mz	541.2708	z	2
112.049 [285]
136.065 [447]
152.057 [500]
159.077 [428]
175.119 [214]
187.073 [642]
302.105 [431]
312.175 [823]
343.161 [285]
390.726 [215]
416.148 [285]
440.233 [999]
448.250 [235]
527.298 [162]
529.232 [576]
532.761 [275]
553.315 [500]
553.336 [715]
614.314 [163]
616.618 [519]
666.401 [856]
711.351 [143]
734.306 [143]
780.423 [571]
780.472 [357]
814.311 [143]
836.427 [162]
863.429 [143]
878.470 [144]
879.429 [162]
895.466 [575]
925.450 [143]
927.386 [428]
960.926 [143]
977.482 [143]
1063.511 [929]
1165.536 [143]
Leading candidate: DADNLLQHR, probability 99%
Formula: C44H72N16O16
Calculated mass: 1080.5312 Da
Precursor mass error: -3.9 ppm
Intensity explained: 48%
Bond coverage: 7 of 8
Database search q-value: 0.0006
Source protein: Fructose-bisphosphate aldolase class 1 (fbaB, P0A991)
Location: 11-19
Species: Escherichia coli
Measured neutral mass: 1080.527 Da
Order not fixed by the main ion series: D1-A2
Ion assignments:
112.049 [285] "unassigned"
136.065 [447] "unassigned"
152.057 [500] "unassigned"
159.077 [428] "a2"
175.119 [214] "y1"
187.073 [642] "b2"
302.105 [431] "unassigned"
312.175 [823] "y2"
343.161 [285] "int DNL"
390.726 [215] "y6(2+)"
416.148 [285] "b4"
440.233 [999] "y3"
448.250 [235] "unassigned"
527.298 [162] "unassigned"
529.232 [576] "b5"
532.761 [275] "precursor-17(2+)"
553.315 [500] "y4"
553.336 [715] "unassigned"
614.314 [163] "unassigned"
616.618 [519] "unassigned"
666.401 [856] "y5"
711.351 [143] "unassigned"
734.306 [143] "unassigned"
780.423 [571] "unassigned"
780.472 [357] "unassigned"
814.311 [143] "unassigned"
836.427 [162] "unassigned"
863.429 [143] "unassigned"
878.470 [144] "unassigned"
879.429 [162] "unassigned"
895.466 [575] "y7"
925.450 [143] "unassigned"
927.386 [428] "unassigned"
960.926 [143] "unassigned"
977.482 [143] "unassigned"
1063.511 [929] "unassigned"
1165.536 [143] "unassigned"

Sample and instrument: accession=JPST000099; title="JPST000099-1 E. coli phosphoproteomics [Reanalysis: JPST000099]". Source species: Escherichia coli. The sample: extract: phosphopeptide enrichment. Digested with trypsin. Spectrometer: TripleTOF 5600.